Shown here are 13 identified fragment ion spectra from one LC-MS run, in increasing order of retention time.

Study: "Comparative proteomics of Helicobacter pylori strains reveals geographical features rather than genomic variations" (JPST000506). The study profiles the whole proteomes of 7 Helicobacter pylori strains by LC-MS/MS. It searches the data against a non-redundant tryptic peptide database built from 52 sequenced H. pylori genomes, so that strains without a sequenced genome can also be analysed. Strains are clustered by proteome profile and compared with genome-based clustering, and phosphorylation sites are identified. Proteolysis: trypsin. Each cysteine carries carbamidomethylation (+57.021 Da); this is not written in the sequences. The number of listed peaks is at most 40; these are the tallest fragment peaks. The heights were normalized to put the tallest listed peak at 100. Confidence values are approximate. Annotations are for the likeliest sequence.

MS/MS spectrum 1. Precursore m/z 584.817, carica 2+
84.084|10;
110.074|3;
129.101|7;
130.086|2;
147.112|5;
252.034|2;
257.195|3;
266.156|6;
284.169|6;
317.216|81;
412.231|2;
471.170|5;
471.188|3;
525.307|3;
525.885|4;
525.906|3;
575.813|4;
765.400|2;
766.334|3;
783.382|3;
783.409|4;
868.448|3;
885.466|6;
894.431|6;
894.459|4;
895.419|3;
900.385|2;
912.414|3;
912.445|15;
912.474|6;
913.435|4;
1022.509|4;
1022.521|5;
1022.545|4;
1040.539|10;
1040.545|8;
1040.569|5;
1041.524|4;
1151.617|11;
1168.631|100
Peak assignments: 147.112 y1 | 284.169 y2 | 412.231 y3 | 525.307 y4 | 783.409 y6 | 912.445 y7 | 1040.539 y8 | 257.195 b2 | 885.466 b7 | 1022.521 b8 | 129.101 y1-H2O | 130.086 y1-NH3 | 765.400 y6-H2O | 894.431 y7-H2O | 895.419 y7-NH3 | 868.448 b7-NH3 | 575.813 p-H2O^2+ | 1168.631 p | 110.074 Imm-H
Top hit: KKEEELQHK - 0.99
Formula: C50H85N15O17; Theoretical neutral mass: 1167.6248 Da

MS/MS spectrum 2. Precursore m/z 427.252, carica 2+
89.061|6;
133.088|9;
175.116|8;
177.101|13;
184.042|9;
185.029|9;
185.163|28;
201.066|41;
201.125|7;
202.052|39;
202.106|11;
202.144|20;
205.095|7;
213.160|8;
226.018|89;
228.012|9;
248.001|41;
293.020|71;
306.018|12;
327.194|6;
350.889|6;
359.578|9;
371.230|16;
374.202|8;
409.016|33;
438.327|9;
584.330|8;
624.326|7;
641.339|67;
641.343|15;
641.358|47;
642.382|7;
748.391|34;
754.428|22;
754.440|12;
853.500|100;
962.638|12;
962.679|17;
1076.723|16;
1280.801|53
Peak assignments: 175.116 y1 | 584.330 y5 | 641.343 y6 | 754.428 y7 | 213.160 b2 | 624.326 y6-NH3 | 185.163 a2 | 853.500 p
Top hit: VLGGSHKR - 0.90
Formula: C36H64N14O10; Theoretical neutral mass: 852.4930 Da

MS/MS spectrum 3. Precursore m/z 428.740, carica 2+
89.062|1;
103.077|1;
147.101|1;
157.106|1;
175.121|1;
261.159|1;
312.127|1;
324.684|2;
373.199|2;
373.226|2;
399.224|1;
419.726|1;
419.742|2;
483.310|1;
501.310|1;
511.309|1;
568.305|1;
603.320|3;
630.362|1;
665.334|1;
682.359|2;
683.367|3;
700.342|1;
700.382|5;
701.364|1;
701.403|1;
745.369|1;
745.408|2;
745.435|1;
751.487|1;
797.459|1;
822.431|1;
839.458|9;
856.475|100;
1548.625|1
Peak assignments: 175.121 y1 | 603.320 y6 | 700.382 y7 | 511.309 b5 | 682.359 b7 | 683.367 y7-NH3 | 665.334 b7-NH3 | 483.310 a5 | 419.742 p-H2O^2+
Top hit: RPGSIGNR - 0.90
Formula: C34H61N15O11; Theoretical neutral mass: 855.4675 Da

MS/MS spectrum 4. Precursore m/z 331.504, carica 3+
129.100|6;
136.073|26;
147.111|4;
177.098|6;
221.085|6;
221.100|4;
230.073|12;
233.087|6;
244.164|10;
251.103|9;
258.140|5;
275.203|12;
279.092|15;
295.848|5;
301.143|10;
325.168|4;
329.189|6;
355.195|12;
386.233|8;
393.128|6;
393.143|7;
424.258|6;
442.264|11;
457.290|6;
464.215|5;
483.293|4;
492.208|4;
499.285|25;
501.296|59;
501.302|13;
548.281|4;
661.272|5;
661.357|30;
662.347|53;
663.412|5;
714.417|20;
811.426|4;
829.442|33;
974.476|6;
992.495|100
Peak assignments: 147.111 y1 | 275.203 y2 | 501.302 y4 | 714.417 y7 | 829.442 y8 | 279.092 b2 | 393.143 b4 | 492.208 b5 | 386.233 y3-H2O | 483.293 y4-H2O | 811.426 y8-H2O | 251.103 a2 | 464.215 a5 | 355.195 internal PEK | 136.073 Imm-Y
Top hit: YDGGVPEKK - 0.99
Formula: C44H69N11O15; Theoretical neutral mass: 991.4975 Da

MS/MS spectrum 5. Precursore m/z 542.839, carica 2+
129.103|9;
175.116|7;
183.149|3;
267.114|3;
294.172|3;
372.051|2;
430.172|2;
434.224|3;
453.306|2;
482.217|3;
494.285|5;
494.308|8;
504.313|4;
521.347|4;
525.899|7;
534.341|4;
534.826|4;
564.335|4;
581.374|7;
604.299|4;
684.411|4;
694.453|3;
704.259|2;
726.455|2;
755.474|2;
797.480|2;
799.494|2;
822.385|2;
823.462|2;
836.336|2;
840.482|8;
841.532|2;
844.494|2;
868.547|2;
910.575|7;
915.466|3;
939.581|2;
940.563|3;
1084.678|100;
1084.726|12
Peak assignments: 175.116 y1 | 581.374 y4 | 694.453 y5 | 504.313 b4 | 910.575 b7 | 564.335 y4-NH3 | 840.482 y6-NH3 | 534.341 p-NH3^2+ | 1084.678 p
Top hit: KVYLIHRR - 0.90
Formula: C50H85N17O10; Theoretical neutral mass: 1083.6665 Da

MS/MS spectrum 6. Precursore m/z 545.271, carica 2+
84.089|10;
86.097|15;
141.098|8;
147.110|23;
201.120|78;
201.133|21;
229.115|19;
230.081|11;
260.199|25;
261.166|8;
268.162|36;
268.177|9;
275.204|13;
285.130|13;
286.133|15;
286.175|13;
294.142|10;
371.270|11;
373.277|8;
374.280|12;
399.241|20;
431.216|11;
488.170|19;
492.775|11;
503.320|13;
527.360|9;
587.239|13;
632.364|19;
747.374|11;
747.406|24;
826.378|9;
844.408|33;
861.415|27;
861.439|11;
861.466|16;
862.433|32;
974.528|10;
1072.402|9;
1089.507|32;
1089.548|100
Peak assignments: 275.204 y2 | 374.280 y3 | 503.320 y4 | 632.364 y5 | 747.374 y6 | 861.439 y7 | 431.216 y7^2+ | 974.528 y8 | 229.115 b2 | 587.239 b5 | 844.408 y7-NH3 | 201.120 a2 | 1089.548 p | 86.097 Imm-L/I
Top hit: DLNDEEVKK - 0.99
Formula: C45H76N12O19; Theoretical neutral mass: 1088.5350 Da

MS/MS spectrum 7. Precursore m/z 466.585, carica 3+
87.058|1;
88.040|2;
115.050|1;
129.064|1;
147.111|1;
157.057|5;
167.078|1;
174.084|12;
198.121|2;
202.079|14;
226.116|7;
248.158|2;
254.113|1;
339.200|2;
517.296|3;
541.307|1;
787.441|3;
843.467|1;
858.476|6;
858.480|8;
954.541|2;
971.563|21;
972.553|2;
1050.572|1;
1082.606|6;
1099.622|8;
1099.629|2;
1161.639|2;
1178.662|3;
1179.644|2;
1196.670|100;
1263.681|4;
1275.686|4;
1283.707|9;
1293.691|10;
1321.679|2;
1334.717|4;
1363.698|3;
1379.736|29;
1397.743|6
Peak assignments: 147.111 y1 | 248.158 y2 | 517.296 y5 | 787.441 y7 | 858.480 y8 | 971.563 y9 | 1099.622 y10 | 1196.670 y11 | 1283.707 y12 | 202.079 b2 | 954.541 y9-NH3 | 1082.606 y10-NH3 | 541.307 y10-H2O^2+ | 1178.662 y11-H2O | 1179.644 y11-NH3 | 174.084 a2 | 1397.743 p | 226.116 internal PQ | 339.200 internal PQL
Top hit: NSPQLANRPTATK - 0.99
Formula: C58H100N20O20; Theoretical neutral mass: 1396.7423 Da

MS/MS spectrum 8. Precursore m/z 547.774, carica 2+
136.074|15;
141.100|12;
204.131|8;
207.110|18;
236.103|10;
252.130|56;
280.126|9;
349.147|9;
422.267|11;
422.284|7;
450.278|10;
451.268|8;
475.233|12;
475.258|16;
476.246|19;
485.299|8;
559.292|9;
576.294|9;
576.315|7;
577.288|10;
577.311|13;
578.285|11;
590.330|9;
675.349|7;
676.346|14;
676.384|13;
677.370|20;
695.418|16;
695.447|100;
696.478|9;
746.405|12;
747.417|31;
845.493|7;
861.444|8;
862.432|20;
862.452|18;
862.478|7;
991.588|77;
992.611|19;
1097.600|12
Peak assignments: 204.131 y2 | 475.258 y5 | 576.294 y6 | 675.349 y7 | 746.405 y8 | 349.147 b3 | 207.110 a2 | 136.074 Imm-Y
Top hit: AYNAVTPSSGK - 0.90
Formula: C47H75N13O17; Theoretical neutral mass: 1093.5404 Da

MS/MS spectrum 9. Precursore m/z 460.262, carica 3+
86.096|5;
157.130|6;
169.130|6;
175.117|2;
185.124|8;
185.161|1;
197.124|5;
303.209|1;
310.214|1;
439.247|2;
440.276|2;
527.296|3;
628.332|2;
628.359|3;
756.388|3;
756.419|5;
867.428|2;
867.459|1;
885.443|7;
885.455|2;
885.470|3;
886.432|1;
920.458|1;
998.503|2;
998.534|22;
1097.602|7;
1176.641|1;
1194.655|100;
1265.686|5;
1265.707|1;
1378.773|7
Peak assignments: 175.117 y1 | 303.209 y2 | 440.276 y3 | 527.296 y4 | 628.359 y5 | 756.419 y6 | 885.455 y7 | 998.534 y8 | 1097.602 y9 | 1194.655 y10 | 1265.686 y11 | 867.428 y7-H2O | 1176.641 y10-H2O | 1378.773 p | 310.214 internal PVI | 86.096 Imm-L/I
Top hit: IAPVIEQTSHKR - 0.99
Formula: C60H103N19O18; Theoretical neutral mass: 1377.7728 Da

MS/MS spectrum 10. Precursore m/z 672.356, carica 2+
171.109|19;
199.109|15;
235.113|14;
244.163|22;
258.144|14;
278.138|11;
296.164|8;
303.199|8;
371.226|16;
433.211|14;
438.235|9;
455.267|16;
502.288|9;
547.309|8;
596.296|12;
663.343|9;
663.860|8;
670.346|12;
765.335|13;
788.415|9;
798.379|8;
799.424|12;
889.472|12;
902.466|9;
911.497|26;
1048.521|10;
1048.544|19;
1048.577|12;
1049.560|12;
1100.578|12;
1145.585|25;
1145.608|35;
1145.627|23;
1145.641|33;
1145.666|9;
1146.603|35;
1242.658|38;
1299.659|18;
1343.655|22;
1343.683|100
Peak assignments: 244.163 y2 | 455.267 y4 | 670.346 y6 | 911.497 y8 | 1048.544 y9 | 1145.608 y10 | 1242.658 y11 | 199.109 b2 | 296.164 b3 | 433.211 b4 | 788.415 b7 | 438.235 y4-NH3 | 663.343 p-H2O^2+
Top hit: TPPHLQNTPNPK - 0.99
Formula: C59H94N18O18; Theoretical neutral mass: 1342.6993 Da

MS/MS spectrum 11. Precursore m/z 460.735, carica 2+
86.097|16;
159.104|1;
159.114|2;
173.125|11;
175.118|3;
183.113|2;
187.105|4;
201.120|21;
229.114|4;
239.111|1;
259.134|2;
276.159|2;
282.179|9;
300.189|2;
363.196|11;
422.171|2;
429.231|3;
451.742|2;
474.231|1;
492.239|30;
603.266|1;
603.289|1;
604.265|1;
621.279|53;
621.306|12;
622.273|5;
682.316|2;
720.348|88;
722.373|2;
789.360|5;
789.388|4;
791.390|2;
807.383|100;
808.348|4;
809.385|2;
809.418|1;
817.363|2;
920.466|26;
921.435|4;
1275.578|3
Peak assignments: 175.118 y1 | 276.159 y2 | 363.196 y3 | 492.239 y4 | 621.279 y5 | 720.348 y6 | 807.383 y7 | 201.120 b2 | 300.189 b3 | 429.231 b4 | 259.134 y2-NH3 | 474.231 y4-H2O | 603.266 y5-H2O | 789.360 y7-H2O | 183.113 b2-H2O | 282.179 b3-H2O | 173.125 a2 | 920.466 p | 187.105 internal SV | 86.097 Imm-L/I
Top hit: ISVEESTR - 0.99
Formula: C37H65N11O16; Theoretical neutral mass: 919.4611 Da

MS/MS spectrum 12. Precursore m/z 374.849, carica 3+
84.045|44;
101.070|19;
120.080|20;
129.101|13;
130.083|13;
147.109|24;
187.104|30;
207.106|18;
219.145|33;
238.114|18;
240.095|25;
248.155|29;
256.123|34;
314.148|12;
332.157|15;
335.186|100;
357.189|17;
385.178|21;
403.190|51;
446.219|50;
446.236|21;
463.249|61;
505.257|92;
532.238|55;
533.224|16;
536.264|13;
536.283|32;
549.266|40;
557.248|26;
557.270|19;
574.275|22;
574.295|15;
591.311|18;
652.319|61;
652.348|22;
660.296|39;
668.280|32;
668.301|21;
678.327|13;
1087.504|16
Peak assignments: 335.186 y3 | 463.249 y4 | 591.311 y5 | 403.190 b4 | 532.238 b5 | 660.296 b6 | 129.101 y1-H2O | 446.219 y4-NH3 | 574.275 y5-NH3 | 238.114 b3-H2O | 314.148 internal PSF-H2O | 332.157 internal PSF | 84.045 Imm-E-H2O | 101.070 Imm-Q | 120.080 Imm-F
Top hit: APSFEQQSTK - 0.90
Formula: C48H75N13O18; Theoretical neutral mass: 1121.5353 Da

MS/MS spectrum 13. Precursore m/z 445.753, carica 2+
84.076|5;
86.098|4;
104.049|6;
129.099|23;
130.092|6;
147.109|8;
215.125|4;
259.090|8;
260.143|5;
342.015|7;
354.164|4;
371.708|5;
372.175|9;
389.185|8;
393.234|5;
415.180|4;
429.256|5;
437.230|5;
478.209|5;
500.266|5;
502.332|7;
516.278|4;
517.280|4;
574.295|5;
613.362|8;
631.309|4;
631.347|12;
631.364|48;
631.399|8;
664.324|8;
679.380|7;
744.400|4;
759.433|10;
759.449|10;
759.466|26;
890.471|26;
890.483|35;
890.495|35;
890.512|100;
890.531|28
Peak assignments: 502.332 y4 | 631.364 y5 | 759.466 y6 | 260.143 b2 | 389.185 b3 | 631.309 b5 | 744.400 b6 | 613.362 y5-H2O | 354.164 internal EEI-H2O | 372.175 internal EEI | 86.098 Imm-L/I
Top hit: MKEEILK - 0.99
Formula: C39H71N9O12S; Theoretical neutral mass: 889.4943 Da